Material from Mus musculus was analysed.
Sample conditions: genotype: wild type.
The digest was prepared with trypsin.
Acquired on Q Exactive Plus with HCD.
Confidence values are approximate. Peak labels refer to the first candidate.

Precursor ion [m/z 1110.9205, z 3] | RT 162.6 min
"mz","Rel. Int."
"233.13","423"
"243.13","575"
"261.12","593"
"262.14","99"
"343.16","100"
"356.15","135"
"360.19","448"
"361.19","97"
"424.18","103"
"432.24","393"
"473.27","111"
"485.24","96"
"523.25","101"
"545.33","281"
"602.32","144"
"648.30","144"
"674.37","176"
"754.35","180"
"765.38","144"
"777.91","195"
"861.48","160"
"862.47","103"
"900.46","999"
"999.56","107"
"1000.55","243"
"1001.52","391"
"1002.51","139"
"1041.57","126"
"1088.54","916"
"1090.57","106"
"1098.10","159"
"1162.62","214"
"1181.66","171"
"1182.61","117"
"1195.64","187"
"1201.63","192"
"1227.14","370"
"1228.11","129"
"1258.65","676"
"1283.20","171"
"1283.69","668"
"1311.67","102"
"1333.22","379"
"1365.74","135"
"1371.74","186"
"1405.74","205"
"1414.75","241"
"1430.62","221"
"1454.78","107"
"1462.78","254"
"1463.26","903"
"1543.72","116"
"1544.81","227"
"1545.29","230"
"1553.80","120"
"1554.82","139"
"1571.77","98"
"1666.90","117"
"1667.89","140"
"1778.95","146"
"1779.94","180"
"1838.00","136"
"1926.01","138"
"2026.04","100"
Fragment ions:
ion	m/z
y_2 +DK	262.14
y_4 +GL	432.24
y_5 +L	545.33
y_6 +E	674.37
y_8 +PE	900.46
y_9 +T	1001.52
y_10 +S	1088.54
y_11 +I	1201.63
y_12 +G	1258.65
y_13 +L	1371.74
y_18	1926.01
y_19++ +R	1041.57
y_20++ +L	1098.10
y_21++ +E	1162.62
y_22++ +Q(+0.98)	1227.14
y_23++ +I	1283.69
y_24++ +V	1333.22
y_25++ +Y	1414.75
y_26++ +P	1463.26
y_27++ +Y	1544.81
b_2 +EI	243.13
b_6	765.38
b_11	1405.74
y_26-NH3++	1454.78
b_4-H2O	485.24
b_5-H2O	648.30
internal YP-CO	233.13
internal YP	261.12
internal PEE	356.15
internal PYV	360.19
internal YPY	424.18
internal PYVI	473.27
internal YPYV	523.25
internal PYVIQ(+0.98)	602.32
Proposed sequence: EIYPYVIQ(+0.98)ELRPTLNELGISTPEELGLDK
Estimated probability: 99%
Elemental formula: C151H240N34O50 | Precursor error: +3.4 ppm | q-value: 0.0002 | Observed mass: 3329.740 Da | Residues the ladder does not order: E1-I2, P12-E16, P22-E23, G26-L27, D28-K29